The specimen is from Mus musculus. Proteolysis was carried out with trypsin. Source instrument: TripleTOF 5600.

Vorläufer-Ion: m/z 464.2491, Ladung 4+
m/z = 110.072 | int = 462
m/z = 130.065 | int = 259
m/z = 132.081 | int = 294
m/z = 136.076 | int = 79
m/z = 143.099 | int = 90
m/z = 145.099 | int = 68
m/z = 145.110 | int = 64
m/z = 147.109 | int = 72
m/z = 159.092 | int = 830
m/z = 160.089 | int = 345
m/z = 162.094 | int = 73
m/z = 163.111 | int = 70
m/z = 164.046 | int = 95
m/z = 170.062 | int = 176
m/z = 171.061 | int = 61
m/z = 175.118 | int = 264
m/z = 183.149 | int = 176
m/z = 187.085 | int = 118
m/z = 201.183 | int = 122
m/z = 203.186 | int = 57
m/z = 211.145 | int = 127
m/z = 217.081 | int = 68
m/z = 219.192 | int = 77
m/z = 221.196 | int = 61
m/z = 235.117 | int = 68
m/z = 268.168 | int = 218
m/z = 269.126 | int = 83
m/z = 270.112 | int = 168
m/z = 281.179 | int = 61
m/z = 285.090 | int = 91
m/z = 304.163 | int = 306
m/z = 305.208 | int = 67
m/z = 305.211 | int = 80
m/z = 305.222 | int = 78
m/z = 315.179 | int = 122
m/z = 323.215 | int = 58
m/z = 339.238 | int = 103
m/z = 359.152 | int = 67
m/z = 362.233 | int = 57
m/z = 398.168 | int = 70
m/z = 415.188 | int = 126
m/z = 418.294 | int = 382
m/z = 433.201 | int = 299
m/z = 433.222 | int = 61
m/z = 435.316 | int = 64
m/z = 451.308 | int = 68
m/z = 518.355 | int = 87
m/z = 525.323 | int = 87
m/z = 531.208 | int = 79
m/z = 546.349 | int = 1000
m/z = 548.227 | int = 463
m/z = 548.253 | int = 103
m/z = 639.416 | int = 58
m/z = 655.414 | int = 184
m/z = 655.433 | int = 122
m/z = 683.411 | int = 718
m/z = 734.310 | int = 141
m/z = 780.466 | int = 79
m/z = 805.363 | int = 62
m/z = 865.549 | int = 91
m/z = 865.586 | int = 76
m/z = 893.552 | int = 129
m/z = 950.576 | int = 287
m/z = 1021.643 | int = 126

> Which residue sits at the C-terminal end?
Arginine, written R.

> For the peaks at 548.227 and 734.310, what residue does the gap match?
Observed difference: 186.083. Matching residue: tryptophan (W). Residue mass: 186.079.

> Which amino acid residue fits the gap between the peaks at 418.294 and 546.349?
Peak-to-peak difference 128.055; matches glutamine (Q), residue mass 128.059.

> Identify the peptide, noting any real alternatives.
(+304.21)-LQHPLGVAWDEER, confident, 99%

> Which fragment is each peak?
ion	m/z
imm H	110.072
imm W	159.092
y1	175.118
internal-PL-CO	183.149
internal-PL	211.145
internal-HP	235.117
y2	304.163
intact tag	305.211
y5-NH3²⁺	359.152
y3-H2O	415.188
b1	418.294
y3	433.201
a2	518.355
b7²⁺	525.323
y4-NH3	531.208
b2	546.349
y4	548.227
a3	655.414
b3	683.411
y5	734.310
b4	780.466
y6	805.363
a5	865.549
b5	893.552
b6	950.576

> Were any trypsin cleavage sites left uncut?
No.

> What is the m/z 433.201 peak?
What appears at m/z 433.201 is y3, namely the last 3 residues (EER), charge 1+.